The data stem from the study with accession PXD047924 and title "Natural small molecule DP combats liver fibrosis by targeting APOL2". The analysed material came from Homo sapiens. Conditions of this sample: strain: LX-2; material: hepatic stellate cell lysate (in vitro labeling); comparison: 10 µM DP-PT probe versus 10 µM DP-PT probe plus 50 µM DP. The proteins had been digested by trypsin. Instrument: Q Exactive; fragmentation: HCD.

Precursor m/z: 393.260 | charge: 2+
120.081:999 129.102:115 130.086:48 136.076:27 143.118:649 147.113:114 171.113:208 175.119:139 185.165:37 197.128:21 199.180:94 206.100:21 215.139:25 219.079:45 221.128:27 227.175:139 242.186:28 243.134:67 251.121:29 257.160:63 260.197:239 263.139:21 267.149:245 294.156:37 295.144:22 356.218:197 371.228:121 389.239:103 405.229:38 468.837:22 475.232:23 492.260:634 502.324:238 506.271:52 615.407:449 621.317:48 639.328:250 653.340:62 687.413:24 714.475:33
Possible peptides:
1. AVILELK (very high, 99%)
Modifications: none
Elemental formula: C37H68N8O10
Calculated monoisotopic mass: 784.5058 Da
Share of listed intensity explained: 44%
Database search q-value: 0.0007
Organism: Homo sapiens
Residues the ladder does not order: none
Interpreted peaks: 129.102 (y1-H2O), 130.086 (y1-NH3), 143.118 (a2), 147.113 (y1), 171.113 (b2), 242.186 (y2-H2O), 260.197 (y2), 356.218 (internal ILE), 371.228 (y3-H2O), 389.239 (y3), 502.324 (y4), 615.407 (y5), 714.475 (y6)